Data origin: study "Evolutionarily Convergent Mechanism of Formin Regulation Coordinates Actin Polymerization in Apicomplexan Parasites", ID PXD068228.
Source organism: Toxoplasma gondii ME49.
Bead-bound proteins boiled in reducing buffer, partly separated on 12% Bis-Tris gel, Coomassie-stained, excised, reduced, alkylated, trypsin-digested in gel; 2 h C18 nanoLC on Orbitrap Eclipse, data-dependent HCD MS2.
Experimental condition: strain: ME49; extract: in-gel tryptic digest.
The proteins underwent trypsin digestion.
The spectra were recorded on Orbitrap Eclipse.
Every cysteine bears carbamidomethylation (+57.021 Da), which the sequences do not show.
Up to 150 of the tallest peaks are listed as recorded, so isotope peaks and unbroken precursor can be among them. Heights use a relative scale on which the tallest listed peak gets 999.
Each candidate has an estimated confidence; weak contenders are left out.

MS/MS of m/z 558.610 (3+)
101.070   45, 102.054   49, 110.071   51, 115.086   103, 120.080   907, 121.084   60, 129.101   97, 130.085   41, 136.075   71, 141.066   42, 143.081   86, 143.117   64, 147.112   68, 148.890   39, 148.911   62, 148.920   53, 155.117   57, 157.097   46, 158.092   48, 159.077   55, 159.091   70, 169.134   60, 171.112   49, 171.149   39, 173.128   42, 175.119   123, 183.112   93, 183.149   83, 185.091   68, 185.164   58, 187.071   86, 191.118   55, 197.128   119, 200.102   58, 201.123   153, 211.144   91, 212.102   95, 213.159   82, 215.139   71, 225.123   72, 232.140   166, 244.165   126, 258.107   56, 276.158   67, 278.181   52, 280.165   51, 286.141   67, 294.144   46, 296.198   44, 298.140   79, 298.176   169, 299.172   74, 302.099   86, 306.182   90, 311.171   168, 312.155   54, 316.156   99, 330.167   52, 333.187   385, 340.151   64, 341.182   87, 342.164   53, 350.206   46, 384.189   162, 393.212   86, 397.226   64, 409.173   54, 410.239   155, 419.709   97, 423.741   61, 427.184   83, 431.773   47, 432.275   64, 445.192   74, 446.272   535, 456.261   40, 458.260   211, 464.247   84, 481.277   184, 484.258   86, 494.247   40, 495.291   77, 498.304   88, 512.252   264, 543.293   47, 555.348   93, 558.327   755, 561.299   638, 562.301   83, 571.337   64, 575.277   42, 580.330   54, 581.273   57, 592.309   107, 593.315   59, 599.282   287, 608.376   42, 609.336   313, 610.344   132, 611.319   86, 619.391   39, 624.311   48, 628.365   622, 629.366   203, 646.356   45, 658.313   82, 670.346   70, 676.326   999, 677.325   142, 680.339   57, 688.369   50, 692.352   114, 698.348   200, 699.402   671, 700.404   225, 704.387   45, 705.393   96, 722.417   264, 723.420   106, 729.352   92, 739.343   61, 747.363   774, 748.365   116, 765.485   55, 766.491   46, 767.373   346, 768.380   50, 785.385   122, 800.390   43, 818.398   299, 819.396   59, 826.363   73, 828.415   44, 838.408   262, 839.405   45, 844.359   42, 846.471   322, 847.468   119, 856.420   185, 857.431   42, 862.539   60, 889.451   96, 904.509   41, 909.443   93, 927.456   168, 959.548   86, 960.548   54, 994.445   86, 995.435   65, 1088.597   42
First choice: SPLWDVSAAADDLTGR (confidence 99%)
Modifications: none
Elemental formula: C72H112N20O26
Monoisotopic mass: 1672.8057 Da
Matched intensity: 44%
Cleavages seen: 14 of 15
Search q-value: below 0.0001
Source protein: Transmembrane protein (TGME49_253370, S8GTD8)
Precursor neutral mass: 1672.808 Da
Order not shown by the fragments: S1-P2
Peak annotations:
- internal AA-CO, 115.086
- internal SA-H2O, 141.066
- internal AA, 143.081
- a2, 157.097
- y1-NH3, 158.092
- internal SA, 159.077
- immonium W, 159.091
- y1, 175.119
- internal PL-CO, 183.149
- b2, 185.091
- internal AD, 187.071
- internal LT-H2O, 197.128
- internal PL, 211.144
- internal LT, 215.139
- y2, 232.140
- internal AAD, 258.107
- b3-H2O, 280.165
- b3, 298.176
- internal ADD, 302.099
- internal DLT-H2O, 312.155
- internal DLT, 330.167
- y3, 333.187
- internal PLW, 397.226
- internal DDLT, 445.192
- y4, 446.272
- a4, 456.261
- b4, 484.258
- internal PLWD, 512.252
- y5-H2O, 543.293
- y5, 561.299
- y5 isotope, 562.301
- b5-H2O, 581.273
- b5, 599.282
- internal PLWDV, 611.319
- y6-H2O, 658.313
- y6, 676.326
- y6 isotope, 677.325
- b6-H2O, 680.339
- b6, 698.348
- y7-H2O, 729.352
- y7, 747.363
- y7 isotope, 748.365
- b7-H2O, 767.373
- b7-H2O isotope, 768.380
- b7, 785.385
- y8-H2O, 800.390
- y8, 818.398
- y8 isotope, 819.396
- b8-H2O, 838.408
- b8-H2O isotope, 839.405
- b8, 856.420
- b9-H2O, 909.443
- b9, 927.456